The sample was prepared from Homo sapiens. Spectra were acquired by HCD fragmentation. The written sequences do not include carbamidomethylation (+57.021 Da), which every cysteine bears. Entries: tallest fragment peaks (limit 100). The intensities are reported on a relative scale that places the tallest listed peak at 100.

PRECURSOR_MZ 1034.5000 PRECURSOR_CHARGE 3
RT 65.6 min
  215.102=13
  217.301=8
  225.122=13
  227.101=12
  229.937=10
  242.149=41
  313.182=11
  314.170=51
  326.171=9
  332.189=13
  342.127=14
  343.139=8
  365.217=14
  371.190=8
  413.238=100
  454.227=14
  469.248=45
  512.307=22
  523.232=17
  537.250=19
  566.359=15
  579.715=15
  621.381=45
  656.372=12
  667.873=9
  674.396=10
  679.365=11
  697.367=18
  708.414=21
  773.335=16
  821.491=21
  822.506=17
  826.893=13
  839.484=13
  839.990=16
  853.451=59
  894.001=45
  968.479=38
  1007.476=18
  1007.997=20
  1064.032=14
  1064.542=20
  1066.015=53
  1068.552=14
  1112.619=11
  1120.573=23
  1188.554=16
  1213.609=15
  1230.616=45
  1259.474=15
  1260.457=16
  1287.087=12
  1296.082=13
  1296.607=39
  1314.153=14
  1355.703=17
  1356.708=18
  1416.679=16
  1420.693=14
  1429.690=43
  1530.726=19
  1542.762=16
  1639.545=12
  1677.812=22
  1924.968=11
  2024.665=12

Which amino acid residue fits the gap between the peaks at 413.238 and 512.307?
That is a gap of 99.069, so it matches valine (V) (residue mass 99.068).

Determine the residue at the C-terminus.
Lysine, i.e. K.

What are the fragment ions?
413.238 -> b4, 853.451 -> y8, 1066.015 -> y18 2+, 314.170 -> VVD internal, 1230.616 -> y11, 469.248 -> y4, 1296.607 -> b12, 968.479 -> y9, 1677.812 -> y14, 512.307 -> b5, 1530.726 -> y13, 697.367 -> y6, 1416.679 -> y12, 454.227 -> PEVQ internal, 342.127 -> EDP internal, 332.189 -> y3, 1287.087 -> y22-NH3 2+, 679.365 -> y6-H2O, 326.171 -> PEV internal, 371.190 -> VDGV internal

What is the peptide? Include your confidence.
VVVDVSQEDPEVQFNWYVDGVEVHNAK
Certainty: secure

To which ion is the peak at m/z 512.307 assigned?
It is b5 at m/z 512.307: the first 5 residues (VVVDV), charge 1+.

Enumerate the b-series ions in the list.
b4, b5 and b12.

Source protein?
Immunoglobulin heavy constant gamma 4 (IGHG4, P01861), residues 142 to 168.

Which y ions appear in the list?
y3, y4, y6, y8, y9, y11, y12, y13, y14 and y18.